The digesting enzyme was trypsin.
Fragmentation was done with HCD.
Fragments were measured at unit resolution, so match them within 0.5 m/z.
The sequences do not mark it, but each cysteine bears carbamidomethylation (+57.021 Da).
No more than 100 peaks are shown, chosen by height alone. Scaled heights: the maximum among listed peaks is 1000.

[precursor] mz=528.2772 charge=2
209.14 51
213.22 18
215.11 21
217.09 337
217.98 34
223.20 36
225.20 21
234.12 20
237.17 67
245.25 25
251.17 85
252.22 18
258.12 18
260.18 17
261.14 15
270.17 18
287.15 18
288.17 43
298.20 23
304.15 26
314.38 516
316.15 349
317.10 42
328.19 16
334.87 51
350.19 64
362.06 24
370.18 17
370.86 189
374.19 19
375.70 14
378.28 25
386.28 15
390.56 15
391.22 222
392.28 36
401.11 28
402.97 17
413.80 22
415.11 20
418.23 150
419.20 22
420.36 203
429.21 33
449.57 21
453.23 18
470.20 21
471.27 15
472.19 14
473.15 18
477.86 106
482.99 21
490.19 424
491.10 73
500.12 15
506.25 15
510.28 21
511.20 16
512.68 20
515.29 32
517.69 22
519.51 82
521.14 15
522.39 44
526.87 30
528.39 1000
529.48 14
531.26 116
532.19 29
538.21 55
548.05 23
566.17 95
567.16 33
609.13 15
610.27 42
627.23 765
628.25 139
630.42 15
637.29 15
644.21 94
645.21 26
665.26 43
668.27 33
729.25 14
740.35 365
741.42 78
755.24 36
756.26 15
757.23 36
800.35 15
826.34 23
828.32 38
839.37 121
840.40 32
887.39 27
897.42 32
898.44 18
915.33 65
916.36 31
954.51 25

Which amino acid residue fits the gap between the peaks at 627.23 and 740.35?
Observed 113.12, residue mass 113.08, matched to leucine or isoleucine (L/I).

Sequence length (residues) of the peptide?
The peptide has 9 residues.

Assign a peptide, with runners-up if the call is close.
{"TDVLHVSER": "99%"}

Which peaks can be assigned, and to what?
217.09 b2; 288.17 a3; 298.20 b3-H2O; 304.15 y2; 314.38 y5^2; 316.15 b3; 370.86 y6^2; 391.22 y3; 392.28 y3+i; 420.36 y7^2; 429.21 b4; 473.15 y4-NH3; 477.86 y8^2; 490.19 y4; 491.10 y4+i; 519.51 prec-H2O^2; 566.17 b5; 567.16 b5+i; 610.27 y5-NH3; 627.23 y5; 628.25 y5+i; 665.26 b6; 740.35 y6; 741.42 y6+i; 839.37 y7; 840.40 y7+i; 954.51 y8

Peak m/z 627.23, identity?
That peak, m/z 627.23, is y5: the last 5 residues (HVSER), charge 1+.

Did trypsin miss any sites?
Missed sites: 0.